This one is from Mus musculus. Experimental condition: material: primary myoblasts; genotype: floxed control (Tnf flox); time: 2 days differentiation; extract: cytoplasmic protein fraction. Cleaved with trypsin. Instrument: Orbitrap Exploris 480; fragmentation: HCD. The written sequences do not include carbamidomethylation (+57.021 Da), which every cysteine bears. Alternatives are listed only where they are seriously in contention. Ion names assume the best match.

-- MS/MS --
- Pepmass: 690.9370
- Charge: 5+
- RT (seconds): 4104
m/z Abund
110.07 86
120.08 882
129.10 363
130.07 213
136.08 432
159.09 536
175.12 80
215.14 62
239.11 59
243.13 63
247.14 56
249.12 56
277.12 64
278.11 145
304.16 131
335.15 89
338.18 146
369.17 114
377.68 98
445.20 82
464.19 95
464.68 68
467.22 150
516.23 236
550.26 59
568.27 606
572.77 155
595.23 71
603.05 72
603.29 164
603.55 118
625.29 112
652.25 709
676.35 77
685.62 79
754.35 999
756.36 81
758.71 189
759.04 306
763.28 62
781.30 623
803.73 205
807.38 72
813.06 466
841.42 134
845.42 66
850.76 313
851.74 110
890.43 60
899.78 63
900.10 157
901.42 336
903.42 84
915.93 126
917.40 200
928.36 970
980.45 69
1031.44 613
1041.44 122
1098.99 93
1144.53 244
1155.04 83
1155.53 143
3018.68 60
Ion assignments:
- 175.12: y1+ +R
- 338.18: y2+ +Y
- 467.22: y3+ +E
- 568.27: y4+ +T
- 754.35: y5+ +W
- 377.68: y5++
- 901.42: y6+ +F
- 676.35: b12++
- 758.71: b20+++
- 813.06: b21+++ +Y
- 850.76: b22+++ +L
- 899.78: b23+++ +F
- 550.26: y4-H2O+
- 369.17: y5-NH3++
- 215.14: int. EL-CO
- 243.13: int. EL
- 278.11: int. NY
- 110.07: imm. H
- 120.08: imm. F
- 136.08: imm. Y
- 159.09: imm. W
- 759.04: b20+++ isotope
First choice: KIVYEGPELNHAFGLCHHGNYLFWTEYR (confidence 90%)
PTMs: only the fixed ones; Chemical formula: C161H224N42O42S; From protein: Prolow-density lipoprotein receptor-related protein 1 (Lrp1, Q91ZX7); Organism: Mus musculus; Precursor neutral mass: 3449.649 Da; Stretches of unproven order: K1-A12, F13-N20